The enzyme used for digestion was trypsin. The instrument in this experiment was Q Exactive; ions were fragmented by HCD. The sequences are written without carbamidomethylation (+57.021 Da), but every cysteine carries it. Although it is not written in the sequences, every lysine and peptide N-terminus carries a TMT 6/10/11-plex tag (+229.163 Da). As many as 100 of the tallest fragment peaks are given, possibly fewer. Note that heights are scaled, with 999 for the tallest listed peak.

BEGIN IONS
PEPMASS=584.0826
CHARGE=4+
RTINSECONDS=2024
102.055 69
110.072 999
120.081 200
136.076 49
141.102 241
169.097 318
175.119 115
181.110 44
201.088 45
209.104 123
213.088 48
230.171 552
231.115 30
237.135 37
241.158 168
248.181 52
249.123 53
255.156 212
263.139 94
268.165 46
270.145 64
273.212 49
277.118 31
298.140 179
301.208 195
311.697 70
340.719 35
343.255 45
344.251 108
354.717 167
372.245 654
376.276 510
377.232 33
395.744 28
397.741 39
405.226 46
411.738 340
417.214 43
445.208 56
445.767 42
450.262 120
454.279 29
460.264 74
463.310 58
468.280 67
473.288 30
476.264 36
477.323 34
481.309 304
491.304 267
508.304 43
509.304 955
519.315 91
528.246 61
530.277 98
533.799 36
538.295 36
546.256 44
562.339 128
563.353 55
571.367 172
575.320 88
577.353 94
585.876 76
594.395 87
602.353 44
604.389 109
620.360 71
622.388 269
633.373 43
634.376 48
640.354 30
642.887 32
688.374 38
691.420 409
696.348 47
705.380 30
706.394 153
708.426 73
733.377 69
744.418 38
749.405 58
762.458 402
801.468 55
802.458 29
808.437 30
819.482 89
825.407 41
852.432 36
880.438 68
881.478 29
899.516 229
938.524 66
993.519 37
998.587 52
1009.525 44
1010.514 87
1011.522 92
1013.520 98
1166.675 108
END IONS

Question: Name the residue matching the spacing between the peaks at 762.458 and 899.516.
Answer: The observed gap, 137.058, agrees with the residue mass of histidine (H), 137.059.

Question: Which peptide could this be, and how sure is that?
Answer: AAHLPAEFTPAVHASLDK
How sure: 99%

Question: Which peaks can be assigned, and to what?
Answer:
  102.055 immonium E
  110.072 immonium H
  120.081 immonium F
  141.102 internal PA-CO
  169.097 internal PA
  181.110 internal AH-CO
  201.088 internal AE
  209.104 internal AH
  230.171 tag ion
  231.115 internal FT-H2O
  237.135 internal VH
  249.123 internal FT
  255.156 b3^2
  268.165 internal PAV
  270.145 internal TPA
  273.212 a1
  277.118 internal EF
  298.140 internal PAE
  301.208 b1
  311.697 b4^2
  344.251 a2
  372.245 b2
  376.276 y1
  395.744 b6^2
  405.226 internal PAVH
  417.214 internal FTPA
  445.208 internal PAEF
  450.262 y6^2
  460.264 b7^2
  473.288 y2-H2O
  476.264 internal PAVHA
  481.309 a3
  491.304 y2
  509.304 b3
  533.799 b8^2
  546.256 internal PAEFT
  575.320 b9-H2O^2
  594.395 a4
  604.389 y3
  622.388 b4
  691.420 y4
  762.458 y5
  899.516 y6
  998.587 y7
  1166.675 y9

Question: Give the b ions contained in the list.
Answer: b1, b2, b3, b4, b6, b7 and b8.

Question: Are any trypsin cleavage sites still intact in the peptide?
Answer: No site was missed.

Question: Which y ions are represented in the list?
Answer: y1, y2, y3, y4, y5, y6, y7 and y9.

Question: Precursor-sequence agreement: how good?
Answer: Theory gives m/z 584.0809; the error is then +2.9 ppm.